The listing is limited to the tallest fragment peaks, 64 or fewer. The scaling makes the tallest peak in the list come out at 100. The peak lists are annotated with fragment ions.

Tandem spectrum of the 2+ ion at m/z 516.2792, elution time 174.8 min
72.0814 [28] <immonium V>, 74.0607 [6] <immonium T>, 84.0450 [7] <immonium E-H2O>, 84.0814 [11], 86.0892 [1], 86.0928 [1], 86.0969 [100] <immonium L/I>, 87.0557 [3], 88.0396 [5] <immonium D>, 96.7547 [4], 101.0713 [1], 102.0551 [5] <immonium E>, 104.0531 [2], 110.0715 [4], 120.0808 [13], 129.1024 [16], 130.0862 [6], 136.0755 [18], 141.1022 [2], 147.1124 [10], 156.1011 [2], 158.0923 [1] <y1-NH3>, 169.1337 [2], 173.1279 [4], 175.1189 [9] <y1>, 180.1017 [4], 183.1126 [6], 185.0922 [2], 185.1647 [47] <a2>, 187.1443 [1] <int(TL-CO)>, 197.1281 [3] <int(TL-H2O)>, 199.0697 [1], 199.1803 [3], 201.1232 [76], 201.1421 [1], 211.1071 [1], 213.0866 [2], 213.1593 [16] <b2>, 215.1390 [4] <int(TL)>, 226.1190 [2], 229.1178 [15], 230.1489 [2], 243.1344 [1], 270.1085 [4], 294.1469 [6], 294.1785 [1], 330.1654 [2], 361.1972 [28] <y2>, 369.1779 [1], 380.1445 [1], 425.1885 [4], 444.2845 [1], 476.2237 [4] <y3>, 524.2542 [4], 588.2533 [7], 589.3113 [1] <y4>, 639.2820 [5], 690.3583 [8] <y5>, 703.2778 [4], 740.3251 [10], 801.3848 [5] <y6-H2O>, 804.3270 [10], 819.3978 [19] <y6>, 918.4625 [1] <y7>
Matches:
- LVETLDWR (99%)
PTMs: none
Formula: C47H74N12O14
Calculated mass: 1030.5447 Da
Error: -0.9 ppm
Backbone bonds with an ion: 7 of 7
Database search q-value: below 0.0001
Probable second peptide in the scan: DLTDYMM(ox)K, charge 2, m/z 516.72; its peaks: y1 at 147.1124, b2 at 229.1178, y2 at 294.1469, b3 at 330.1654, y3 at 425.1885, y4 at 588.2533, y5 at 703.2778, y6 at 804.3270

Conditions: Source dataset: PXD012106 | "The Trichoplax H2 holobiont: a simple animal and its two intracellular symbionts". Taxonomy: Trichoplax sp. H2. The sample: material: whole animals. Digestion was done with trypsin. The instrument in this experiment was Q Exactive; ions were fragmented by HCD.